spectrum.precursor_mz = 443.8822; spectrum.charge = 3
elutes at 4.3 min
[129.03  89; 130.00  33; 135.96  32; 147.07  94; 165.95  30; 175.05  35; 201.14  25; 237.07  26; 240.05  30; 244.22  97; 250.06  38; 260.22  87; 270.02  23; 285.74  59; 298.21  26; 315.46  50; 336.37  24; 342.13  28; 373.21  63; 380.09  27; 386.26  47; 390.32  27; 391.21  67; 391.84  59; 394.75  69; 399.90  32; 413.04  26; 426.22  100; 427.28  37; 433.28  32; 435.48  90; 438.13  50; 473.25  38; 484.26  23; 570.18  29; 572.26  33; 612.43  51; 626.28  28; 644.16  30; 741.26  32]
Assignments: 147.07 y1 | 244.22 y2 | 473.25 y5 | 237.07 y5^2+ | 570.18 y6 | 285.74 y6^2+ | 336.37 y7^2+ | 129.03 y1-18 | 484.26 b10-18^2+ or y10-18^2+ | 438.13 precursor-18^3+
Candidate: DQTADQTPGATPK [95%]
PTMs: none
Precursor error: +3.0 ppm
Share of listed intensity explained: 29%
Cleavages seen: 5 of 12
Protein: Splicing factor 3B subunit 1 (SF3B1, O75533)
Precursor neutral mass: 1328.625 Da
Cleavage: one end was not made by the enzyme
Residues the ladder does not order: D1-Q6, G9-T11

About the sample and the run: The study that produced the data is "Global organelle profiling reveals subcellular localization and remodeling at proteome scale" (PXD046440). The study covers Homo sapiens and Human coronavirus OC43. Recorded for this sample: strain: HEK293; material: cells. The sample was digested using trypsin. Spectra were acquired by HCD fragmentation; the instrument was Orbitrap Fusion Lumos. Expect fragment mass errors of up to 0.5 m/z.